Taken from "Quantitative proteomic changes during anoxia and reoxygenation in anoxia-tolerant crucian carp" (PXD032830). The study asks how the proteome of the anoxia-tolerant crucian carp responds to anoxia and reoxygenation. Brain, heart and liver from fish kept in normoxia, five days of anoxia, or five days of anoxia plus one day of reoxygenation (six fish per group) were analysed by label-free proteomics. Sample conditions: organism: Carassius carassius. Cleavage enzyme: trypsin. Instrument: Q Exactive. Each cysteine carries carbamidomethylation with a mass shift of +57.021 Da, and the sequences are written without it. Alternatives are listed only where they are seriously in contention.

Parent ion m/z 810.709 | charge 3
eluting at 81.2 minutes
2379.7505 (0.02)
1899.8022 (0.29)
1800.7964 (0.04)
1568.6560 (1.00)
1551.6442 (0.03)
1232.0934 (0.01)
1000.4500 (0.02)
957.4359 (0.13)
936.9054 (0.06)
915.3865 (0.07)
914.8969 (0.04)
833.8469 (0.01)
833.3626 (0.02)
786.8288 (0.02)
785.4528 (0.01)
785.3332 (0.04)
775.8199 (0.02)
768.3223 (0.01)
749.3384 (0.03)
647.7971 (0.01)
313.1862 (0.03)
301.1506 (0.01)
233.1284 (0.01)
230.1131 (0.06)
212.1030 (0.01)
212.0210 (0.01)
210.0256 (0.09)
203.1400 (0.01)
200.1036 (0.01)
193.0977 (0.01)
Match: GYFEDRRPSANCDPYAVTQAL
Match probability: 0.90
Mods: only the fixed ones | Chemical formula: C105H156N30O35S | Calculated monoisotopic mass: 2429.1070 Da | Bond coverage: 6 of 20 | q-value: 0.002 | Measured neutral mass: 2429.105 Da
Identified fragments: 203.1400 [y2], 768.3223 [b6], 1568.6560 [b13], 833.3626 [b14²⁺], 914.8969 [b15²⁺], 1899.8022 [b16], 313.1862 [y3-H2O], 1551.6442 [b13-NH3], 775.8199 [b13-H2O²⁺], 193.0977 [a2], 200.1036 [internal QA], 212.1030 [internal TQ-H2O], 230.1131 [internal TQ], 301.1506 [internal TQA]